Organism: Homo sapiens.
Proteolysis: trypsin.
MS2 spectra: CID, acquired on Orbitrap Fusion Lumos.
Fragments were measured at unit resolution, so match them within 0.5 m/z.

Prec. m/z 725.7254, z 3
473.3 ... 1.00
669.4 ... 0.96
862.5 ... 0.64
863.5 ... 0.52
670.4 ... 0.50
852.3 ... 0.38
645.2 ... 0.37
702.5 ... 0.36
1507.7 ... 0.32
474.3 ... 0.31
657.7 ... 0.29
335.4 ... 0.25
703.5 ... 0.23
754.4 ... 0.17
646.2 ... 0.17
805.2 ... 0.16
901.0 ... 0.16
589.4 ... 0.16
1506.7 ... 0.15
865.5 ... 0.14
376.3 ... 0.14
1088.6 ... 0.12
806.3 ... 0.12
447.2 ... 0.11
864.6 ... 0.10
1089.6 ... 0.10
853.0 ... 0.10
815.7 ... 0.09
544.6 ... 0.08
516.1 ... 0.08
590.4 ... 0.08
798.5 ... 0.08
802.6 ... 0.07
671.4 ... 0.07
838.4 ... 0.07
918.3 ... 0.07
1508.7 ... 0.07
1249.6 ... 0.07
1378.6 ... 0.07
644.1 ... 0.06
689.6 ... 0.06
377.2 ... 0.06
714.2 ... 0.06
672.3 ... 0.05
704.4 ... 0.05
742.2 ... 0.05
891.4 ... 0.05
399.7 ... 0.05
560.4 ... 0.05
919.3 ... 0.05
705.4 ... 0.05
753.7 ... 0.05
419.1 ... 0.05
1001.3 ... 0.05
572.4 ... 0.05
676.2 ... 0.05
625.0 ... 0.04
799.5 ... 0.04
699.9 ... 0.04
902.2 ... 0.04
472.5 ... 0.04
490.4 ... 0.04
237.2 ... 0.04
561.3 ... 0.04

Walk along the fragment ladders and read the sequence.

A precursor at m/z 725.7254 with charge 3+ means a neutral mass of 2174.154 Da.

Take water plus a proton (19.018) as the start and read the y series from the C-terminus:
y1 376.3: +357.3 = K(+229.16)
y2 473.3: +97.0 = P
y3 572.4: +99.1 = V
y4 669.4: +97.0 = P
y5 798.5: +129.1 = E
End of the y ladder to MH+: 1376.7 = a stretch of undetermined residues

Beginning at a proton (1.007), read the b ions from the N-terminus:
b1 377.2: +376.2 = F with the terminal +229.16
b2 490.4: +113.2 = L/I
b3 589.4: +99.0 = V
b4 702.5: +113.1 = L/I
b5 862.5: +160.0 = C(+57.02)
b7 1088.6: +226.1 = perhaps E + P, or L/I + L/I (order unknown)
b? 1506.7: +418.1 = a stretch of undetermined residues

Given the precursor mass, the b ion at 1088.6 and the y ion at 798.5 break bonds that are 289.1 apart: perhaps C(+57.02) + E (order unknown)

Partial sequence: (+229.16)-FLVLC(+57.02)(226.1 Da)(289.1 Da)EPVPK(+229.16). L = Leu or Ile.

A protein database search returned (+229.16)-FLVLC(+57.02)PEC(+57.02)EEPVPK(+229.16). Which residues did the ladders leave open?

226.1 Da is PE, whose residues add up to 226.095.
289.1 Da is C(+57.02)E, whose residues add up to 289.073.
The peptide's calculated mass is 2174.152 Da.

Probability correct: 99%
Assignments: 237.2 (y2^2+), 335.4 (y4^2+), 376.3 (y1), 377.2 (b1), 399.7 (y5^2+), 473.3 (y2), 474.3 (y2 isotope), 490.4 (b2), 544.6 (y7^2+ or b7^2+), 572.4 (y3), 589.4 (b3), 590.4 (b3 isotope), 625.0 (b8^2+), 657.7 (y9^2+), 669.4 (y4), 670.4 (y4 isotope), 702.5 (b4), 798.5 (y5), 799.5 (y5 isotope), 852.3 (b12^2+), 862.5 (b5), 1088.6 (b7), 1089.6 (b7 isotope), 1506.7 (b10)